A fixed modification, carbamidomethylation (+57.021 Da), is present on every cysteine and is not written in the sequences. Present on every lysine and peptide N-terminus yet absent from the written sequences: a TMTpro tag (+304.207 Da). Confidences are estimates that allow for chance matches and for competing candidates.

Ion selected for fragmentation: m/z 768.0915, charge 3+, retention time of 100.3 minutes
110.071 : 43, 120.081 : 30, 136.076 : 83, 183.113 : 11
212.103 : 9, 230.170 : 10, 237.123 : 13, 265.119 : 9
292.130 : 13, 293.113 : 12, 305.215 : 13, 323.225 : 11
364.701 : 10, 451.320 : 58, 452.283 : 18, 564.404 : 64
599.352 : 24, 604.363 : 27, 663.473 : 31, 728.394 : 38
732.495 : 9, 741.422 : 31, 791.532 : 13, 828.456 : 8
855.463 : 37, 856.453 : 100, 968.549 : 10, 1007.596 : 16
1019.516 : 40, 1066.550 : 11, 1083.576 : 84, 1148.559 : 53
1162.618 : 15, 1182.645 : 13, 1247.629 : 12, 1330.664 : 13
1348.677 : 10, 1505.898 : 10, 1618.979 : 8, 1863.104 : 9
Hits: {"FFEQYEVTYQVLK": "99%"}
Chemical formula: C98[13C]14H166N18[15N]4O29
Calculated monoisotopic mass: 2301.2542 Da
Precursor mass error: -0.7 ppm
Share of listed intensity explained: 64%
Bonds covered: 12 of 12
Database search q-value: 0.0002
Precursor neutral mass: 2301.253 Da
Residues whose order the peaks leave open: none
Peak identities: y1+ 451.320, y2+ 564.404, y3+ 663.473, y4+ 791.532, b1+ 452.283, b2+ 599.352, b3+ 728.394, b4+ 856.453, b5+ 1019.516, b6+ 1148.559, b7+ 1247.629, b8+ 1348.677, b8-H2O+ 1330.664, a4+ 828.456, int. TY-CO 237.123, int. TY 265.119, int. QY 292.130, int. YE 293.113, immonium F 120.081, immonium Y 136.076, intact tag 305.215

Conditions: Taxon: Rattus norvegicus. The proteins had been digested by trypsin. Which instrument? Q Exactive HF.